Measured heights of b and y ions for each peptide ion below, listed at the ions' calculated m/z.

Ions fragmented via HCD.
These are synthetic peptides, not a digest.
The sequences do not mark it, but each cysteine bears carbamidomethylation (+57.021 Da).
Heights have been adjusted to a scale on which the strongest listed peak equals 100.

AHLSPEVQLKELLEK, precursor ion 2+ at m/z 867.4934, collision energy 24
-----
m/z 209.1033: 100 = b2
m/z 322.1874: 100 = b3
m/z 409.2194: 100 = b4
m/z 763.4454: 50 = y13++
m/z 794.4407: 50 = b14++
m/z 1325.7675: 100 = y11
m/z 1412.7996: 50 = y12
-----

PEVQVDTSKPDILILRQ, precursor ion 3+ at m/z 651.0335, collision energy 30
-----
m/z 147.0764: 10 = y1
m/z 227.1026: 100 = b2
m/z 303.1775: 5 = y2
m/z 326.1711: 50 = b3
m/z 416.2616: 15 = y3
m/z 454.2296: 26 = b4
m/z 484.3004: 32 = y8++
m/z 529.3456: 26 = y4
m/z 541.2798: 3 = b10++
m/z 548.3478: 10 = y9++
m/z 553.2980: 17 = b5
m/z 591.8639: 3 = y10++
m/z 598.7933: 8 = b11++
m/z 642.4297: 30 = y5
m/z 655.3353: 3 = b12++
m/z 668.3250: 14 = b6
m/z 699.9012: 27 = y12++
m/z 711.8774: 2 = b13++
m/z 749.4354: 34 = y13++
m/z 755.5138: 23 = y6
m/z 769.3727: 4 = b7
m/z 813.4647: 32 = y14++
m/z 856.4047: 7 = b8
m/z 862.9989: 58 = y15++
m/z 870.5407: 12 = y7
m/z 903.0120: 2 = b16++
m/z 927.5202: 23 = y16++
m/z 967.5935: 85 = y8
m/z 984.4996: 6 = b9
m/z 1095.6885: 4 = y9
m/z 1182.7205: 4 = y10
m/z 1283.7682: 2 = y11
m/z 1398.7952: 4 = y12
m/z 1497.8635: 1 = y13
-----

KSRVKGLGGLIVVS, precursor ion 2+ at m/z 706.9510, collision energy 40
-----
m/z 106.0499: 2 = y1
m/z 205.1183: 13 = y2
m/z 372.2354: 8 = b3
m/z 385.2558: 8 = b7++
m/z 413.7665: 7 = b8++
m/z 442.2773: 23 = b9++
m/z 471.3038: 5 = b4
m/z 498.8193: 100 = b10++
m/z 555.3613: 43 = b11++
m/z 599.3987: 12 = b5
m/z 604.8955: 9 = b12++
m/z 656.4202: 5 = b6
m/z 769.5043: 14 = b7
m/z 826.5258: 11 = b8
m/z 883.5472: 22 = b9
m/z 996.6313: 28 = b10
m/z 1109.7153: 10 = b11
m/z 1208.7838: 3 = b12
-----

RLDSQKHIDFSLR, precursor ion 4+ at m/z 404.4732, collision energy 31
-----
m/z 175.1190: 55 = y1
m/z 188.1212: 3 = y3++
m/z 261.6554: 3 = y4++
m/z 270.1924: 19 = b2
m/z 288.2030: 39 = y2
m/z 289.1595: 8 = b7+++
m/z 365.1965: 53 = b9+++
m/z 375.2350: 100 = y3
m/z 385.2194: 83 = b3
m/z 410.8912: 13 = y10+++
m/z 414.2193: 1 = b10+++
m/z 433.2356: 37 = b7++
m/z 444.2403: 21 = y7++
m/z 449.2335: 4 = y11+++
m/z 472.2514: 13 = b4
m/z 489.7776: 16 = b8++
m/z 522.3035: 95 = y4
m/z 547.2911: 36 = b9++
m/z 572.3171: 4 = y9++
m/z 600.3100: 11 = b5
m/z 615.8331: 3 = y10++
m/z 620.8253: 3 = b10++
m/z 637.3304: 64 = y5
m/z 664.3413: 3 = b11++
m/z 673.3466: 1 = y11++
m/z 728.4050: 20 = b6
m/z 750.4145: 16 = y6
m/z 865.4639: 1 = b7
m/z 887.4734: 5 = y7
-----

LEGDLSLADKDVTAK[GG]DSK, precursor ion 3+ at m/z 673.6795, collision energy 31
-----
m/z 147.1128: 2 = y1
m/z 234.1448: 15 = y2
m/z 243.1339: 31 = b2
m/z 300.1554: 3 = b3
m/z 349.1718: 7 = y3
m/z 415.1823: 6 = b4
m/z 553.2960: 3 = y9++
m/z 579.2878: 2 = b11++
m/z 591.3097: 7 = y4
m/z 610.8095: 3 = y10++
m/z 615.2985: 2 = b6
m/z 646.3281: 6 = y11++
m/z 662.3468: 9 = y5
m/z 702.8701: 8 = y12++
m/z 746.3861: 21 = y13++
m/z 763.3945: 16 = y6
m/z 802.9282: 20 = y14++
m/z 860.4416: 9 = y15++
m/z 862.4629: 6 = y7
m/z 888.9523: 100 = y16++
m/z 953.4736: 45 = y17++
m/z 977.4898: 9 = y8
m/z 1105.5847: 5 = y9
m/z 1157.5685: 1 = b11
m/z 1220.6117: 6 = y10
m/z 1291.6488: 6 = y11
m/z 1404.7329: 2 = y12
m/z 1428.7217: 1 = b14
m/z 1491.7649: 1 = y13
-----

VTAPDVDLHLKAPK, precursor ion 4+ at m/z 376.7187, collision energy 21
-----
m/z 147.1128: 8 = y1
m/z 201.1234: 13 = b2
m/z 244.1656: 7 = y2
m/z 272.1605: 3 = b3
m/z 307.8554: 4 = y8+++
m/z 315.2027: 3 = y3
m/z 340.8782: 8 = y9+++
m/z 347.2239: 10 = y6++
m/z 369.2133: 9 = b4
m/z 403.7660: 26 = y7++
m/z 411.5714: 59 = y11+++
m/z 435.2505: 11 = y12+++
m/z 461.2794: 100 = y8++
m/z 484.2402: 33 = b5
m/z 510.8137: 33 = y9++
m/z 556.3817: 8 = y5
m/z 568.3271: 17 = y10++
m/z 583.3086: 2 = b6
m/z 616.8535: 34 = y11++
m/z 693.4406: 4 = y6
-----

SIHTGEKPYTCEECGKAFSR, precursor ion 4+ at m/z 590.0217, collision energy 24
-----
m/z 175.1190: 2 = y1
m/z 201.1234: 8 = b2
m/z 338.1823: 39 = b3
m/z 413.2054: 8 = y7++
m/z 439.2299: 18 = b4
m/z 477.7267: 4 = y8++
m/z 480.2565: 14 = y4
m/z 507.2562: 8 = b9++
m/z 535.5659: 29 = y13+++
m/z 557.7800: 10 = b10++
m/z 578.2642: 6 = y14+++
m/z 622.2634: 8 = y10++
m/z 625.2940: 14 = b6
m/z 637.7953: 14 = b11++
m/z 640.2856: 43 = y16+++
m/z 665.3729: 6 = y6
m/z 672.7872: 8 = y11++
m/z 673.9681: 100 = y17+++
m/z 702.3167: 41 = b12++
m/z 719.6545: 51 = y18+++
m/z 753.3890: 12 = b7
m/z 754.3188: 18 = y12++
m/z 766.8380: 100 = b13++
m/z 802.8452: 20 = y13++
m/z 846.8533: 8 = b14++
m/z 1010.4486: 8 = y17++
-----

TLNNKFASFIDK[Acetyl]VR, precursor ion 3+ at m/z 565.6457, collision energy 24
-----
m/z 175.1190: 4 = y1
m/z 215.1390: 18 = b2
m/z 274.1874: 5 = y2
m/z 280.1635: 2 = y4++
m/z 329.1819: 1 = b3
m/z 336.7056: 15 = y5++
m/z 359.6978: 1 = b6++
m/z 395.2163: 2 = b7++
m/z 410.2398: 7 = y6++
m/z 438.7323: 4 = b8++
m/z 444.2929: 11 = y3
m/z 453.7558: 3 = y7++
m/z 512.2665: 6 = b9++
m/z 559.3198: 74 = y4
m/z 568.8086: 2 = b10++
m/z 571.3198: 2 = b5
m/z 626.8561: 5 = y10++
m/z 672.4039: 44 = y5
m/z 683.8775: 8 = y11++
m/z 711.3748: 2 = b12++
m/z 718.3882: 3 = b6
m/z 740.8990: 100 = y12++
m/z 789.4254: 8 = b7
m/z 797.4410: 6 = y13++
m/z 819.4723: 13 = y6
m/z 876.4574: 16 = b8
m/z 906.5043: 12 = y7
m/z 977.5414: 6 = y8
m/z 1023.5258: 21 = b9
m/z 1124.6099: 8 = y9
-----

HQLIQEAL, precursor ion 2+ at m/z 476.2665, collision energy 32
-----
m/z 132.1019: 61 = y1
m/z 203.1390: 29 = y2
m/z 246.6501: 8 = b4++
m/z 266.1248: 54 = b2
m/z 310.6794: 18 = b5++
m/z 332.1816: 1 = y3
m/z 375.2007: 7 = b6++
m/z 379.2088: 57 = b3
m/z 492.2929: 100 = b4
m/z 620.3515: 65 = b5
m/z 749.3940: 74 = b6
m/z 820.4312: 16 = b7
-----

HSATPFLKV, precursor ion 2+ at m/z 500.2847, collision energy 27
-----
m/z 118.0863: 15 = y1
m/z 225.0982: 14 = b2
m/z 246.1812: 33 = y2
m/z 247.6215: 3 = b5++
m/z 296.1353: 2 = b3
m/z 321.1557: 1 = b6++
m/z 359.2653: 5 = y3
m/z 377.6978: 4 = b7++
m/z 397.1830: 13 = b4
m/z 494.2358: 1 = b5
m/z 603.3865: 7 = y5
m/z 641.3042: 32 = b6
m/z 704.4341: 2 = y6
m/z 754.3882: 100 = b7
m/z 775.4713: 9 = y7
m/z 862.5033: 19 = y8
-----

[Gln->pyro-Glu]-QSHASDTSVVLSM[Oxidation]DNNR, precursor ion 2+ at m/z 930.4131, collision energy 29
-----
m/z 175.1190: 8 = y1
m/z 289.1619: 6 = y2
m/z 336.1302: 98 = b3
m/z 403.2048: 38 = y3
m/z 407.1674: 100 = b4
m/z 494.1994: 50 = b5
m/z 518.2318: 18 = y4
m/z 609.2263: 75 = b6
m/z 665.2672: 18 = y5
m/z 710.2740: 36 = b7
m/z 752.2992: 82 = y6
m/z 797.3060: 30 = b8
m/z 831.3810: 20 = y15++
m/z 865.3832: 87 = y7
m/z 896.3745: 38 = b9
m/z 964.4517: 84 = y8
m/z 995.4429: 77 = b10
m/z 1063.5200: 28 = y9
m/z 1108.5270: 30 = b11
m/z 1150.5521: 46 = y10
m/z 1195.5590: 7 = b12
m/z 1251.5997: 39 = y11
m/z 1366.6267: 22 = y12
m/z 1453.6587: 45 = y13
m/z 1457.6213: 4 = b14
m/z 1524.6959: 15 = y14
-----

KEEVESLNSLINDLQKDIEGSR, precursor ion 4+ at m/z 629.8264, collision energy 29
-----
m/z 175.1190: 12 = y1
m/z 262.1510: 3 = y2
m/z 319.1725: 8 = y3
m/z 387.1874: 3 = b3
m/z 402.7141: 2 = y7++
m/z 448.2150: 13 = y4
m/z 466.7434: 2 = y8++
m/z 486.2558: 6 = b4
m/z 508.7484: 9 = b9++
m/z 523.2855: 7 = y9++
m/z 561.2991: 7 = y5
m/z 565.2904: 3 = b10++
m/z 580.7990: 10 = y10++
m/z 614.3265: 6 = b16+++
m/z 615.2985: 12 = b5
m/z 637.8204: 55 = y11++
m/z 676.3260: 9 = y6
m/z 694.3624: 100 = y12++
m/z 702.3304: 23 = b6
m/z 736.3674: 3 = b13++
m/z 750.9045: 28 = y13++
m/z 794.4205: 39 = y14++
m/z 804.4210: 5 = y7
m/z 815.4146: 17 = b7
m/z 851.4420: 29 = y15++
m/z 929.4575: 3 = b8
m/z 1016.4895: 7 = b9
m/z 1129.5735: 4 = b10
-----

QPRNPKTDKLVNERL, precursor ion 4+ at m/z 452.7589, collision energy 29
-----
m/z 132.1019: 8 = y1
m/z 226.1186: 3 = b2
m/z 288.2030: 5 = y2
m/z 315.6821: 5 = y5++
m/z 382.2197: 15 = b3
m/z 405.9067: 3 = y10+++
m/z 417.2456: 28 = y3
m/z 426.5823: 5 = b11+++
m/z 436.2716: 10 = y7++
m/z 438.2576: 23 = y11+++
m/z 469.2462: 8 = b8++
m/z 493.7851: 5 = y8++
m/z 496.2627: 8 = b4
m/z 531.2885: 100 = y4
m/z 533.2936: 18 = b9++
m/z 544.3090: 38 = y9++
m/z 559.6445: 3 = b14+++
m/z 560.6566: 18 = y14+++
m/z 589.8356: 8 = b10++
m/z 593.3154: 5 = b5
m/z 608.3564: 5 = y10++
m/z 630.3569: 59 = y5
m/z 656.8828: 3 = y11++
m/z 743.4410: 13 = y6
-----